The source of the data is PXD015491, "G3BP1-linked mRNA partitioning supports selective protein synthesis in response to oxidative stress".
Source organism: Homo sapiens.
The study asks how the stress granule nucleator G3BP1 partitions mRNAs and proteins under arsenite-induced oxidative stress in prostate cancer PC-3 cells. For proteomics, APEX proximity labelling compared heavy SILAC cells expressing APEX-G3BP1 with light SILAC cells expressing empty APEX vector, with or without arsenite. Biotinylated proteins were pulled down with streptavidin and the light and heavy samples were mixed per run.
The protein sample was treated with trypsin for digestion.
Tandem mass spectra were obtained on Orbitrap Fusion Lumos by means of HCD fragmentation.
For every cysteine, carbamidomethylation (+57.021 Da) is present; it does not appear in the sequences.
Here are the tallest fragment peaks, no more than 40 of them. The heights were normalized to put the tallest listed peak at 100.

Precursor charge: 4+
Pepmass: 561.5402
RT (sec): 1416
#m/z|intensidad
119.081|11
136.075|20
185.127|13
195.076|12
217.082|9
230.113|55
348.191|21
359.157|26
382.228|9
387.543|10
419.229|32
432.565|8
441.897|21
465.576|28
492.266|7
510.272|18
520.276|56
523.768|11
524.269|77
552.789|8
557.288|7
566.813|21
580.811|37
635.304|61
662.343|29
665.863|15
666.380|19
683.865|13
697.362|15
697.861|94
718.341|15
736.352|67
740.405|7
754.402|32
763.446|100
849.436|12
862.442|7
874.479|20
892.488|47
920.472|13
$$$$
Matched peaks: 185.127 [y1+] | 348.191 [y2+] | 419.229 [y3+] | 520.276 [y4+] | 635.304 [y5+] | 736.352 [y6+] | 849.436 [y7+] | 920.472 [y8+] | 524.269 [b8++] | 580.811 [b9++] | 387.543 [b9+++] | 662.343 [b10++] | 441.897 [b10+++] | 697.861 [b11++] | 465.576 [b11+++] | 754.402 [b12++] | 862.442 [b14++] | 718.341 [y6-H2O+] | 557.288 [precursor-NH3++++] | 217.082 [TD internal] | 136.075 [immonium Y]
Possible identities: {"K[Label:13C(6)15N(2)]R[Label:13C(6)15N(4)]HEM[Oxidation]PPHIYAITDTAYR[Label:13C(6)15N(4)]": "90%"}
Modifications: a heavy SILAC label on K1, a heavy SILAC label on R2, oxidation on M5 and a heavy SILAC label on R18; Monoisotopic mass: 2242.1311 Da; Error: +0.2 ppm; Bond coverage: 10 of 17; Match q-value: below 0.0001; Source protein: Myosin-9 (MYH9, P35579); Location: 142-159; Organism: Homo sapiens; Precursor neutral mass: 2242.132 Da